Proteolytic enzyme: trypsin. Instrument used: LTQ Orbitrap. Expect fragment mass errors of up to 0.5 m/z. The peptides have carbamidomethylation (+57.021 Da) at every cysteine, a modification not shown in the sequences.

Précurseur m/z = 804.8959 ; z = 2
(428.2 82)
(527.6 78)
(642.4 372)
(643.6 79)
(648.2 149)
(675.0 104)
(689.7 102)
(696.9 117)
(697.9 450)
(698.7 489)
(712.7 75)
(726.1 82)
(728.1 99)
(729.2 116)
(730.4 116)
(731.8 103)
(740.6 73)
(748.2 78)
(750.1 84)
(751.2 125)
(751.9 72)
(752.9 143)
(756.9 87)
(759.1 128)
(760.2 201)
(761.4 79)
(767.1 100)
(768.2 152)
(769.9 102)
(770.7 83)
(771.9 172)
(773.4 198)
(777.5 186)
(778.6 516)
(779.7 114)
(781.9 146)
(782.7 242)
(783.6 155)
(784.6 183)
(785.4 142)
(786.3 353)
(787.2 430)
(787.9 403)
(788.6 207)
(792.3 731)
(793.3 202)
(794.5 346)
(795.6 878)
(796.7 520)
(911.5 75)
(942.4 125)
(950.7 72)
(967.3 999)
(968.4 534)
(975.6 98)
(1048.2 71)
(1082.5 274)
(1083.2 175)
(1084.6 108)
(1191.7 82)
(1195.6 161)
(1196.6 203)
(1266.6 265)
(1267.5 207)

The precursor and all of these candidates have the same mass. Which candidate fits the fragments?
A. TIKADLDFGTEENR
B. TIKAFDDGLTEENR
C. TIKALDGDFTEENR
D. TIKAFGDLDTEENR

Answer: C
Tally of matched b and y ions: 7 for A, 7 for B, 10 for C and 6 for D.

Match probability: 99%
Peak annotations: {"648.2": "y5", "967.3": "y8", "1082.5": "y9", "1195.6": "y10", "1266.6": "y11", "697.9": "y12++", "642.4": "b6", "1191.7": "b11", "643.6": "b6 13C", "968.4": "y8 13C", "1267.5": "y11 13C"}